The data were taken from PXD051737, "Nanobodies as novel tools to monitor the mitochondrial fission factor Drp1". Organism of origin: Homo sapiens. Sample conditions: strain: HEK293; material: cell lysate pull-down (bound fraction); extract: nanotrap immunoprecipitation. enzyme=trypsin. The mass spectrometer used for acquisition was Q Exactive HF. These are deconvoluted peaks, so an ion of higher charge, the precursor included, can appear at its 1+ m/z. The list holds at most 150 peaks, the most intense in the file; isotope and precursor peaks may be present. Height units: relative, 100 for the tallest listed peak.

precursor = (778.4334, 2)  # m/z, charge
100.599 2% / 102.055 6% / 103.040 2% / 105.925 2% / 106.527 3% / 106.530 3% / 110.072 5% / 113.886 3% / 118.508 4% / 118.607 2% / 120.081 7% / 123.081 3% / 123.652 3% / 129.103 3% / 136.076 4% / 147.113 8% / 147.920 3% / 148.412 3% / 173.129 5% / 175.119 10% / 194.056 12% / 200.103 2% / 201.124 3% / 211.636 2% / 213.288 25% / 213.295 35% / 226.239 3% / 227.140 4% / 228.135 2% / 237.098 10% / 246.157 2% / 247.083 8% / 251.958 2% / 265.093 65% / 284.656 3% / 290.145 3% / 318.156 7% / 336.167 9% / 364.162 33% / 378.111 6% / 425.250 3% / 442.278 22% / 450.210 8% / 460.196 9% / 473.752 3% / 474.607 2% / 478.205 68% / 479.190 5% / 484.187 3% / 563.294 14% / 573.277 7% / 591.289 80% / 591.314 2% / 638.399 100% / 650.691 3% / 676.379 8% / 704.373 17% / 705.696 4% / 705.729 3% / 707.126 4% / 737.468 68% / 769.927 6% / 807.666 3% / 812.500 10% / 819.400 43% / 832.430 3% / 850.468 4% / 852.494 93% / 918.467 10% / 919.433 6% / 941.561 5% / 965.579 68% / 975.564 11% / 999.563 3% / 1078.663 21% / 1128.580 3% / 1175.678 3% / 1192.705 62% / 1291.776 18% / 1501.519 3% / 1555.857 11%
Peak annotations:
147.113 y1+ +K
638.399 y5+
737.468 y6+ +V
965.579 y8+ +N(+0.98)L
1078.663 y9+ +L
200.103 b2+ +QA
478.205 b4+ +MF
591.289 b5+ +L
819.400 b7+ +N(+0.98)L
918.467 b8+ +V
129.103 y1-H2O+
460.196 b4-H2O+
573.277 b5-H2O+
769.927 parent-NH3++
1555.857 parent+
173.129 internal SL-CO
201.124 internal SL
120.081 imm(F)
136.076 imm(Y)
Possible identities:
- QAMFLN(+0.98)LVYKSLK, probability 25%
- QAMFLLN(+0.98)VYKSLK, probability 25%
These differ by one swap of neighbours.
Precursor neutral mass: 1554.852 Da